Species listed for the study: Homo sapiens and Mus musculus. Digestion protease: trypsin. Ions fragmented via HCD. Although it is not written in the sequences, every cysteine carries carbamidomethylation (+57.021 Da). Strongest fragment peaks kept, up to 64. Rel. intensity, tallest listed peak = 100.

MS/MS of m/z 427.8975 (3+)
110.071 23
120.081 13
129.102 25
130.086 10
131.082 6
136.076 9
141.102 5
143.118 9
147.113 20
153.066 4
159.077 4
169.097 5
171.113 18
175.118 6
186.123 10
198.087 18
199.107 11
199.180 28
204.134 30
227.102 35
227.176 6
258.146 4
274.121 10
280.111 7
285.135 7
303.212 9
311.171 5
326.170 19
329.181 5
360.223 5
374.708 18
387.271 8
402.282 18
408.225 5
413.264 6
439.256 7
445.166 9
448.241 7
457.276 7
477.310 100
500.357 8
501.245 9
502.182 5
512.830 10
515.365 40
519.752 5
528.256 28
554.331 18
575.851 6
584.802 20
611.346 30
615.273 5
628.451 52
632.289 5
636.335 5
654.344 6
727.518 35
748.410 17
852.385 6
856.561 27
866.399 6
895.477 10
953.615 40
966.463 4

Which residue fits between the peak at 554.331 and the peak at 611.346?
A difference of 57.015 is observed; it matches glycine (G), residue mass 57.021.

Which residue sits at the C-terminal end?
It is lysine (K).

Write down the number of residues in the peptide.
12 residues long.

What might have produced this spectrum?
ILCFHGPPGVGK - 99%

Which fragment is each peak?
110.071 = Imm-H, 120.081 = Imm-F, 129.102 = y1-H2O, 130.086 = y1-NH3, 147.113 = y1, 186.123 = y2-H2O, 199.180 = a2, 204.134 = y2, 227.176 = b2, 311.171 = int. PGVG, 360.223 = y4, 374.708 = y8^2+, 408.225 = int. PPGVG, 445.166 = int. CFH, 448.241 = y9^2+, 457.276 = y5, 502.182 = int. CFHG, 528.256 = y10^2+, 554.331 = y6, 584.802 = y11^2+, 611.346 = y7, 748.410 = y8, 895.477 = y9
Probably co-isolated: LGSAPEVLLVRK [z=3] - 171.113 = b2, 258.146 = b3, 303.212 = y2, 329.181 = b4, 402.282 = y3, 515.365 = y4, 628.451 = y5, 654.344 = b7, 727.518 = y6, 856.561 = y7, 953.615 = y8